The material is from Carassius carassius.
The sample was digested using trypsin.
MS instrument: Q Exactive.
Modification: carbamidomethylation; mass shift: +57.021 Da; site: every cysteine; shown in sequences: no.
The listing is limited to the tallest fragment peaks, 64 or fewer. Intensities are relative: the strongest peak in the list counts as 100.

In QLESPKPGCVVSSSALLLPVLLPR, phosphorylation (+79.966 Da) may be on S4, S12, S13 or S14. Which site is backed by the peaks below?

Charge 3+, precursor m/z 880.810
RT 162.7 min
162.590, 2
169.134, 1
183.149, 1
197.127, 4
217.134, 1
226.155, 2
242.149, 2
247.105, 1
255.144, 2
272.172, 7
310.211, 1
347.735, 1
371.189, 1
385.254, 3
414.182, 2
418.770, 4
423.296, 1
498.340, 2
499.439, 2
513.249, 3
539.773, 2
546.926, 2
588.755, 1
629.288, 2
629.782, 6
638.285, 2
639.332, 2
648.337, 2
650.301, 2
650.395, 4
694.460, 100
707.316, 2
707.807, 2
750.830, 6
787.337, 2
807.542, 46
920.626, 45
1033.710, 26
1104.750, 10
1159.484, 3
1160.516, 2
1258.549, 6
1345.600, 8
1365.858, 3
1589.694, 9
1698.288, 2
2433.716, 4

Ion evidence (b10++ at 588.755, b11++ at 638.285 and y13 at 1365.858) fits S4, not S12. Evidence: b10++ at 588.755, b11++ at 638.285 and y13 at 1365.858. Fits S4. Does not fit S13. The evidence from b10++ at 588.755, b11++ at 638.285 and y13 at 1365.858 fits S4 and not S14. The site is S4, and the peptide is written QLES(ph)PKPGCVVSSSALLLPVLLPR.

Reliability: confident
Peak identities: 272.172 y2; 385.254 y3; 498.340 y4; 694.460 y6; 347.735 y6++; 807.542 y7; 920.626 y8; 1033.710 y9; 1104.750 y10; 1365.858 y13; 242.149 b2; 371.189 b3; 588.755 b10++; 638.285 b11++; 255.144 y2-NH3; 1159.484 b10-NH3; 539.773 b10-H3PO4++; 1258.549 b11-NH3; 629.288 b11-H2O++; 629.782 b11-NH3++; 1345.600 b12-NH3; 1589.694 b15-H2O; 169.134 int(PV-CO); 197.127 int(PV); 226.155 int(PK); 310.211 int(LPV); 414.182 int(PGCV); 423.296 int(LLPV); 513.249 int(PGCVV)